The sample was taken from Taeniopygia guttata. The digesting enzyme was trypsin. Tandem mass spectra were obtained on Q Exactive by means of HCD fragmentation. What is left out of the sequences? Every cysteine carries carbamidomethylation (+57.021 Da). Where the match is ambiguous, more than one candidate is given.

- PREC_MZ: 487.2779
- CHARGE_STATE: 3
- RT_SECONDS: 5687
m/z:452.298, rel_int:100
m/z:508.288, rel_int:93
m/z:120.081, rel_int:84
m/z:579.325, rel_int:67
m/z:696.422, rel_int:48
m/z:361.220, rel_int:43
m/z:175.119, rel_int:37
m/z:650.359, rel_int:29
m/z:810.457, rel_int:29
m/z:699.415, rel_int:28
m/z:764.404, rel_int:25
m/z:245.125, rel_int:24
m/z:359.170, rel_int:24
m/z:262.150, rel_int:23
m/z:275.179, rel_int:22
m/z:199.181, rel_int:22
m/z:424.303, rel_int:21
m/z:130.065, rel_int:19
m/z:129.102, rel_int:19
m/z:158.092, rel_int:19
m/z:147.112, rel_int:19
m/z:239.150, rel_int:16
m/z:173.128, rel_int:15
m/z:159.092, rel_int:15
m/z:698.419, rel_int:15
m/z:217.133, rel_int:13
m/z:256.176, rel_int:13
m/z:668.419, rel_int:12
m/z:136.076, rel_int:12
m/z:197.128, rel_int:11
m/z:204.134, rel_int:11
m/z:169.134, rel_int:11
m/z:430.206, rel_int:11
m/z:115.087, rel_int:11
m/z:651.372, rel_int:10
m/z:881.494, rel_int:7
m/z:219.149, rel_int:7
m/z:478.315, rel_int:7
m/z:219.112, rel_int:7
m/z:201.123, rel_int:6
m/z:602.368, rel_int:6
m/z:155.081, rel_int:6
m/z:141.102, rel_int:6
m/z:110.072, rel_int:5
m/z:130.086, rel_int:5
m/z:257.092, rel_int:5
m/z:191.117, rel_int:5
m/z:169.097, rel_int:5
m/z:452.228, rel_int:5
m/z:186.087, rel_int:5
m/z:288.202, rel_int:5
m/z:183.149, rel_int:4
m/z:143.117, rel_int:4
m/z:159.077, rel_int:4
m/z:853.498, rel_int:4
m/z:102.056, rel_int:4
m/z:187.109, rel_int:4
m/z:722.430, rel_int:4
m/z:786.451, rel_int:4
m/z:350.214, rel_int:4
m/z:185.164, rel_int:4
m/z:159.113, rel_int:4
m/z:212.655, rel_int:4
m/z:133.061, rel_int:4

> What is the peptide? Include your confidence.
VRPVPFNAAFVSR 0.99

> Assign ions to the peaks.
120.081 b2-NH3^2, 158.092 y1-NH3, 159.113 internal VS-CO, 169.097 internal VS-H2O, 169.134 internal PV-CO, 175.119 y1, 186.087 internal NA, 187.109 internal VS, 191.117 internal AF-CO, 197.128 internal PV, 219.112 internal AF, 239.150 b2-NH3, 245.125 y2-NH3, 256.176 b2, 262.150 y2, 275.179 b5^2, 359.170 internal PFN, 361.220 y3, 424.303 a4, 430.206 internal PFNA, 452.298 b4, 508.288 y4, 579.325 y5, 650.359 y6, 696.422 b6, 764.404 y7, 810.457 b7, 853.498 a8, 881.494 b8

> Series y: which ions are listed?
y1, y2, y3, y4, y5, y6 and y7.

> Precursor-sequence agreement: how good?
The m/z calculates to 487.2771, so the error is +1.6 ppm.